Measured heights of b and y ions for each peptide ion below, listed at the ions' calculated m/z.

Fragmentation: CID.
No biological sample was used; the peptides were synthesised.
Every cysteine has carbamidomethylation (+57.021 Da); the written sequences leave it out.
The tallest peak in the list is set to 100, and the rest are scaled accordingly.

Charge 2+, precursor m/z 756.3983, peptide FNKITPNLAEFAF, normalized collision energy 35
237.123|3 (y2)
262.119|2 (b2)
384.192|6 (y3)
390.214|8 (b3)
503.298|21 (b4)
513.234|5 (y4)
564.806|5 (b10++)
584.271|11 (y5)
604.345|74 (b5)
625.843|2 (y11++)
638.340|12 (b11++)
673.859|68 (b12++)
682.864|2 (y12++)
697.356|4 (y6)
701.398|14 (b6)
811.398|1 (y7)
815.441|3 (b7)
908.451|100 (y8)
928.525|26 (b8)
999.562|17 (b9)
1009.499|33 (y9)
1122.583|7 (y10)
1128.605|23 (b10)
1250.678|4 (y11)
1275.673|12 (b11)
1346.710|2 (b12)

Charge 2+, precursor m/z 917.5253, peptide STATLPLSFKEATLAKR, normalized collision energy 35
361.172|3 (b4)
374.251|2 (y3)
474.256|2 (b5)
487.335|3 (y4)
575.833|3 (y10++)
588.383|4 (y5)
632.375|2 (y11++)
659.420|12 (y6)
680.901|31 (y12++)
684.393|2 (b7)
737.443|7 (y13++)
771.425|2 (b8)
788.462|27 (y7)
823.485|11 (y15++)
874.009|2 (y16++)
1046.588|1 (b10)
1063.626|13 (y9)
1150.658|18 (y10)
1175.631|4 (b11)
1246.668|2 (b12)
1263.742|5 (y11)
1360.795|100 (y12)
1460.800|1 (b14)
1473.879|4 (y13)
1531.837|1 (b15)
1659.932|5 (b16)

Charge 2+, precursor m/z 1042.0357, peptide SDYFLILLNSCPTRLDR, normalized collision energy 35
366.130|3 (b3)
403.230|2 (y3)
502.751|2 (y8++)
513.198|2 (b4)
559.331|1 (y4)
626.282|6 (b5)
660.379|2 (y5)
672.856|1 (y11++)
729.398|4 (y12++)
739.366|8 (b6)
757.432|3 (y6)
785.940|4 (y13++)
840.924|3 (b14++)
852.450|6 (b7)
859.475|6 (y14++)
897.466|6 (b15++)
917.462|3 (y7)
941.006|100 (y15++)
954.980|7 (b16++)
965.534|6 (b8)
998.520|19 (y16++)
1004.494|9 (y8)
1079.577|2 (b9)
1118.537|4 (y9)
1166.609|2 (b10)
1231.621|3 (y10)
1326.640|3 (b11)
1344.705|3 (y11)
1423.693|2 (b12)
1457.789|2 (y12)
1524.740|1 (b13)
1680.841|2 (b14)
1908.952|29 (b16)